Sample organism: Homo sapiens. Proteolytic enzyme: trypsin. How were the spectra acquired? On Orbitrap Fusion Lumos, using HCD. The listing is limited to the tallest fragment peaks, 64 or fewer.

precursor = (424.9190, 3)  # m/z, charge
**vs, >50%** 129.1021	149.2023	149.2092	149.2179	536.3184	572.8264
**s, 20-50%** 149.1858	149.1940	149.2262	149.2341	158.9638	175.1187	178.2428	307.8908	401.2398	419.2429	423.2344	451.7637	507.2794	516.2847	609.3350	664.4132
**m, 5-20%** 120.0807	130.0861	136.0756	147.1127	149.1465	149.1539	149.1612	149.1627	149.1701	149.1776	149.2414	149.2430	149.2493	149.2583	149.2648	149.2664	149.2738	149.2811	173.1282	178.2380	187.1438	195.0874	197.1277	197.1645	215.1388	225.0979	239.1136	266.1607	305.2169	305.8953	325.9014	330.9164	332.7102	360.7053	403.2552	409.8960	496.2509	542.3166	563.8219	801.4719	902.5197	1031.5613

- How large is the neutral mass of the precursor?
  1271.735 Da, i.e. (m/z − 1.00728) × 3.

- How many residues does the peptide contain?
  The peptide is 10 residues long.

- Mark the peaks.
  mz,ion
175.1187,y1 +R
423.2344,y3 +TF
536.3184,y4 +L
664.4132,y5 +K
332.7102,y5^2+
801.4719,y6 +H
401.2398,y6^2+
902.5197,y7 +T
451.7637,y7^2+
1031.5613,y8 +E
516.2847,y8^2+
572.8264,y9^2+ +I
609.3350,b5
507.2794,y8-18^2+
563.8219,y9-18^2+
360.7053,b6-17^2+
419.2429,p-17^3+
496.2509,ETHK internal
120.0807,imm(F)

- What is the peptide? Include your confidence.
  - KIETHKLTFR [99%]